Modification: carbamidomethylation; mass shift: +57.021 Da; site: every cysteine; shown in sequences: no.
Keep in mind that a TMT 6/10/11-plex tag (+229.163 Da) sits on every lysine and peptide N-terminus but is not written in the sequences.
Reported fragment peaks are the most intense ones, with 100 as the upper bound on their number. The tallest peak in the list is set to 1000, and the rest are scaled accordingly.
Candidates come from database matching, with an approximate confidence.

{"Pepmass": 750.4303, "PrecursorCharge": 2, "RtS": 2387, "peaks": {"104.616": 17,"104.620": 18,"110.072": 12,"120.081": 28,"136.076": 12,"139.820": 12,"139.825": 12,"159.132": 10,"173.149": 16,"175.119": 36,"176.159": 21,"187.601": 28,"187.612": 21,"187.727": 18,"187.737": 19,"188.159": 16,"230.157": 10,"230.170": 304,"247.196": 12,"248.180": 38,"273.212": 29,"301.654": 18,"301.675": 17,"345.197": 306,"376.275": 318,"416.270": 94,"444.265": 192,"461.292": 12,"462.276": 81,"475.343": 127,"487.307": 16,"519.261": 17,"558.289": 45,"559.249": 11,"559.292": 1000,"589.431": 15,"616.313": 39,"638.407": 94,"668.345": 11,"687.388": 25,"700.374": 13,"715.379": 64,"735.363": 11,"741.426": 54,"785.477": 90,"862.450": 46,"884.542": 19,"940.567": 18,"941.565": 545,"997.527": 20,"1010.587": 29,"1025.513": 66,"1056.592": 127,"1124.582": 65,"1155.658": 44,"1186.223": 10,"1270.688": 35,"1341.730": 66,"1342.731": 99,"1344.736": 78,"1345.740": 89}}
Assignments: 376.275 is y1 +K, 475.343 is y2 +V, 638.407 is y3 +Y, 785.477 is y4 +F, 884.542 is y5 +V, 941.565 is y6 +G, 1056.592 is y7 +N(+0.98), 1155.658 is y8 +V, 345.197 is b1 +D, 444.265 is b2 +V, 559.292 is b3 +N(+0.98), 616.313 is b4 +G, 715.379 is b5 +V, 862.450 is b6 +F, 1025.513 is b7 +Y, 1124.582 is b8 +V, 416.270 is a2, 687.388 is a5, 741.426 is p-H2O 2+, 120.081 is immonium F, 136.076 is immonium Y, 230.170 is intact tag
Possible identities:
#1 DVN(+0.98)GVFYVK: 99%
Mods: deamidation on N3
Calculated mass: 1498.8437 Da
Error: +1.5 ppm
Bonds covered: 8 of 8
Measured neutral mass: 1498.846 Da

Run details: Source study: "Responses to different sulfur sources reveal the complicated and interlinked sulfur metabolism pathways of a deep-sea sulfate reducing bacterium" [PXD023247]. This sample is of Oceanidesulfovibrio marinus origin. Digested with trypsin. Which instrument and fragmentation? Q Exactive Plus and HCD.